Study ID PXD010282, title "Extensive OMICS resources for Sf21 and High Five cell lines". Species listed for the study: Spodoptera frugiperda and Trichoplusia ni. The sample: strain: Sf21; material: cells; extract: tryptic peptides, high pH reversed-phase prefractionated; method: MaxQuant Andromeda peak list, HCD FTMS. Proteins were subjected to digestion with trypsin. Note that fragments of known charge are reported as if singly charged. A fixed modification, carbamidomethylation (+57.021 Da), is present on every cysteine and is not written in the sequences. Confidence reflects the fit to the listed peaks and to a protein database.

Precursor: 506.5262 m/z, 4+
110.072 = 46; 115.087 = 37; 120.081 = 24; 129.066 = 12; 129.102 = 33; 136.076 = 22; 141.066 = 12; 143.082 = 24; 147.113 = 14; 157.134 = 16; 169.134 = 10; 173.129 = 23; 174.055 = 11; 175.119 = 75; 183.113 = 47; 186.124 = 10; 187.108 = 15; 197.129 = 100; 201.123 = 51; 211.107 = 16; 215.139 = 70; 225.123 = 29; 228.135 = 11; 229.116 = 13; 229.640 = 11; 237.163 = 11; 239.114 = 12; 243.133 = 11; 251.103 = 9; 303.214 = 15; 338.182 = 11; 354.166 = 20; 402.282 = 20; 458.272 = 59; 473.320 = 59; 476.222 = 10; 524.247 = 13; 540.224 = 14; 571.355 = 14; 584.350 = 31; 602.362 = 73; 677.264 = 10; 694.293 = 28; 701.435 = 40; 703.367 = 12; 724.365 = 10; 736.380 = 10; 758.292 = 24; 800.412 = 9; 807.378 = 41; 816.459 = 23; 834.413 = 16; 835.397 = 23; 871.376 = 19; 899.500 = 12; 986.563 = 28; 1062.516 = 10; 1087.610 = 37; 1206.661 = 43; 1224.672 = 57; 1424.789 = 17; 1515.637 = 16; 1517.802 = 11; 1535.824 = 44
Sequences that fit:
1) ELEVQTVHTGIDVEAVKR - high, 99%
Mods: none | Chemical formula: C87H147N25O30 | Theoretical neutral mass: 2022.0746 Da | Precursor error: +0.6 ppm | Share of listed intensity explained: 55% | Bonds covered: 12 of 17 | Observed mass: 2022.076 Da | Residues the ladder does not order: E1-L2, E3-Q5, T6-V7, G10-I11
Identified fragments:
m/z 110.072: H immonium
m/z 173.129: internal TV-CO
m/z 175.119: y1
m/z 183.113: internal TV-H2O
m/z 201.123: internal TV
m/z 215.139: a2
m/z 225.123: b2-H2O
m/z 228.135: internal VQ
m/z 237.163: y4(2+)
m/z 239.114: internal HT
m/z 243.133: b2
m/z 303.214: y2
m/z 338.182: internal TVH
m/z 354.166: b3-H2O
m/z 402.282: y3
m/z 473.320: y4
m/z 584.350: y5-H2O
m/z 602.362: y5
m/z 701.435: y6
m/z 816.459: y7
m/z 986.563: y9
m/z 1087.610: y10
m/z 1206.661: y11-H2O
m/z 1224.672: y11
m/z 1424.789: y13
m/z 1535.824: y14-NH3